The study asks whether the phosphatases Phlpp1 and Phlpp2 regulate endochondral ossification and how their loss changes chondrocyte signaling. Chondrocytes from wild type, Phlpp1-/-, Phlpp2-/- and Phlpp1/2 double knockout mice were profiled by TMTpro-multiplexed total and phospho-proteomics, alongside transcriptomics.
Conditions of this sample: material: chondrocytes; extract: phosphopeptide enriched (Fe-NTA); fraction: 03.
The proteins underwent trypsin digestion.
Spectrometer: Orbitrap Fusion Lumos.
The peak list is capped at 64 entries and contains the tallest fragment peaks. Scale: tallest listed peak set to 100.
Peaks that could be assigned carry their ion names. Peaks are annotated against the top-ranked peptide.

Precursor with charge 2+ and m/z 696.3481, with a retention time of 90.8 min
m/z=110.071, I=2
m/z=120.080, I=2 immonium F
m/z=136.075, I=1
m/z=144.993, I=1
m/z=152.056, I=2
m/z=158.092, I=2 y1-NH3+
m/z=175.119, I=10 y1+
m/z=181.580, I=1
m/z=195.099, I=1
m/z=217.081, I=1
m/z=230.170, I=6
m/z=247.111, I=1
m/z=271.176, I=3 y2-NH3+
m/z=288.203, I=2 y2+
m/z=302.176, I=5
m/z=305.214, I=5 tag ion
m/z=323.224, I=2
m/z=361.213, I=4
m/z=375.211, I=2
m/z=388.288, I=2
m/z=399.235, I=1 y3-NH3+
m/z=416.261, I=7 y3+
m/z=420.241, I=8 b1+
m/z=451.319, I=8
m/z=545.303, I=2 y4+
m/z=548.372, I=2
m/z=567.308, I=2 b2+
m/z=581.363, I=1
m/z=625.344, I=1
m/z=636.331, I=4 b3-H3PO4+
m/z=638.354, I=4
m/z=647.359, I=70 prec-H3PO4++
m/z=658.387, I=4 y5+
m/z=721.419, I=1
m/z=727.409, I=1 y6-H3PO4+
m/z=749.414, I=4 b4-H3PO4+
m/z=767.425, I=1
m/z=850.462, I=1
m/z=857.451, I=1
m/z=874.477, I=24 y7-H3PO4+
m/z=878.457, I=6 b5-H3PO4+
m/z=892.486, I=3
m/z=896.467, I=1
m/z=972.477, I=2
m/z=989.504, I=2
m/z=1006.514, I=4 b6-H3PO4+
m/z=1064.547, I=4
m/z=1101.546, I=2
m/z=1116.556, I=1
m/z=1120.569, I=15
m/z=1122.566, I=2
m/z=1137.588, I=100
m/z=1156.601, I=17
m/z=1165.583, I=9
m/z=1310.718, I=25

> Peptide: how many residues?
Number of residues: 8.

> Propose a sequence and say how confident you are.
1) (tmtpro)-DFS(ph)LEQLR | 99%

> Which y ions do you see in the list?
y1, y2, y3, y4 and y5.

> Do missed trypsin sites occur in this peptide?
Missed cleavages: none.

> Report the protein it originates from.
Membrane-associated progesterone receptor component 2 (Pgrmc2, Q80UU9), residues 96 to 103.